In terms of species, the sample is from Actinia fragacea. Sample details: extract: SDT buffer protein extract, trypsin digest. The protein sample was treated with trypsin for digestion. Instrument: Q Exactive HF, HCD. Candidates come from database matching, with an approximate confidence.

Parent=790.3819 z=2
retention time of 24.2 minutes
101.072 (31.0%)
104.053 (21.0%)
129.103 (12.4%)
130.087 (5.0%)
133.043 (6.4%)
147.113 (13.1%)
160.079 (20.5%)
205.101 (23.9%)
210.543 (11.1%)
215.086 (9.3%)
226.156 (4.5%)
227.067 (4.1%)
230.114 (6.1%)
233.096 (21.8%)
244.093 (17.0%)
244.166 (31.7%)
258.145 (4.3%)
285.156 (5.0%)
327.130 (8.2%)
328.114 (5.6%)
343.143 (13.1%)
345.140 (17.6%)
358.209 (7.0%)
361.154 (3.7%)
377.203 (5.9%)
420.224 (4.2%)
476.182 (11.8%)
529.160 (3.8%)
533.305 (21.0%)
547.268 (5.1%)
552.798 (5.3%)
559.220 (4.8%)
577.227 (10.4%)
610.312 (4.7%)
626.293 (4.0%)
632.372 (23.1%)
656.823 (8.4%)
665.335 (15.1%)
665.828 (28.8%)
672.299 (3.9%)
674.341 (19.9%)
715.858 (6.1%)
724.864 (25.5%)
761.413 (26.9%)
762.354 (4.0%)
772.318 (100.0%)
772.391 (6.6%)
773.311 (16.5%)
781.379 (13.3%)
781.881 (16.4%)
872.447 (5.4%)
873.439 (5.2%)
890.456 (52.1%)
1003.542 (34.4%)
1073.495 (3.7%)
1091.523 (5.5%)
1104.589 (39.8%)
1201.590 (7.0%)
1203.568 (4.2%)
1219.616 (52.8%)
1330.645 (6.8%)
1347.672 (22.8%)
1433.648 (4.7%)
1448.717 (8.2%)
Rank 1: MTQDTLEEVRTEK [strong]
PTMs: none | Monoisotopic mass: 1578.7559 Da | Mass error: -4.2 ppm | Matched intensity: 72% | Backbone bonds with an ion: 11 of 12 | Neutral mass: 1578.749 Da
Peak identities:
- y1, 147.113
- y3, 377.203
- y4, 533.305
- y5, 632.372
- y6, 761.413
- y7, 890.456
- y8, 1003.542
- y9, 1104.589
- y9^2, 552.798
- y10, 1219.616
- y10^2, 610.312
- y11, 1347.672
- y11^2, 674.341
- y12, 1448.717
- y12^2, 724.864
- b2, 233.096
- b3, 361.154
- b4, 476.182
- b5, 577.227
- b10, 1203.568
- b12, 1433.648
- y1-H2O, 129.103
- y1-NH3, 130.087
- y2-H2O, 258.145
- y7-H2O, 872.447
- y7-NH3, 873.439
- y11-NH3, 1330.645
- y11-H2O^2, 665.335
- y11-NH3^2, 665.828
- y12-H2O^2, 715.858
- b2-H2O, 215.086
- b3-H2O, 343.143
- b5-H2O, 559.220
- b6-H2O, 672.299
- a2, 205.101
- p-H2O^2, 781.379
- internal TQ, 230.114
- internal QD, 244.093
- internal TQD-H2O, 327.130
- internal TQD, 345.140
- imm Q, 101.072
- imm M, 104.053
- p-H2O^2 iso1, 781.881